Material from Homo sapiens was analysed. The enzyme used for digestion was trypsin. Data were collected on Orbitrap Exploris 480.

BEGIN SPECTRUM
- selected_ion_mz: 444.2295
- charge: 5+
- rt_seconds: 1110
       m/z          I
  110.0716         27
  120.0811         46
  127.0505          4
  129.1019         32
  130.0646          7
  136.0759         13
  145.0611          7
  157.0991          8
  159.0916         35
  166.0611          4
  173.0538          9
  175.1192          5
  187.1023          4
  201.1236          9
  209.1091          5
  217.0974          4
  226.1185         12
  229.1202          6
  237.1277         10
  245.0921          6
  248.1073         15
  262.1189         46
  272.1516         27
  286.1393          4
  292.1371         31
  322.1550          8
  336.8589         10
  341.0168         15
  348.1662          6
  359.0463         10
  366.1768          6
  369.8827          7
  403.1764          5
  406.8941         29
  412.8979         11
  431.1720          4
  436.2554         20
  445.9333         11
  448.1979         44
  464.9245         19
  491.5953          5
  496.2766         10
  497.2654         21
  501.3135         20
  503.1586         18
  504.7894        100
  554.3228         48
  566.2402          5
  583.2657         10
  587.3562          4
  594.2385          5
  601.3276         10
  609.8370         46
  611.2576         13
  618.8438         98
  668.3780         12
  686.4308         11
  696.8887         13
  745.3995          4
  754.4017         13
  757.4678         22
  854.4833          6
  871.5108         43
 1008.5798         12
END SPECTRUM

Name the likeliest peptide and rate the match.
FNWYVDGVEVHNAK(+57.02)TKPR
Estimated confidence: highly likely, 90%

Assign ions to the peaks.
504.7894 = y8^2; 618.8438 = y10^2; 554.3228 = y9^2; 609.8370 = y10-H2O^2; 120.0811 = imm(F); 262.1189 = b2; 448.1979 = b3; 871.5108 = y7; 159.0916 = imm(W); 110.0716 = imm(H); 757.4678 = y6; 501.3135 = y4; 436.2554 = y7^2; 464.9245 = y12^3; 754.4017 = y13^2; 136.0759 = imm(Y); 696.8887 = y12^2; 611.2576 = b4; 668.3780 = y11^2; 686.4308 = y5; 412.8979 = y10^3; 496.2766 = y8-NH3^2; 583.2657 = a4; 336.8589 = y8^3; 173.0538 = int DG; 201.1236 = int VE-CO; 369.8827 = y9^3; 145.0611 = int DG-CO; 366.1768 = int EVH; 229.1202 = int VE; 245.0921 = b2-NH3; 854.4833 = y7-NH3; 348.1662 = int EVH-H2O; 175.1192 = y1; 594.2385 = b4-NH3; 745.3995 = y13-H2O^2; 286.1393 = int GVE; 431.1720 = b3-NH3

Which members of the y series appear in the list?
y1, y4, y5, y6, y7, y8, y9, y10, y11, y12 and y13.

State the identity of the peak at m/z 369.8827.
m/z 369.8827 corresponds to y9^3, i.e. the last 9 residues (VHNAKTKPR), charge 3+.

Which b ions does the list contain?
b2, b3 and b4.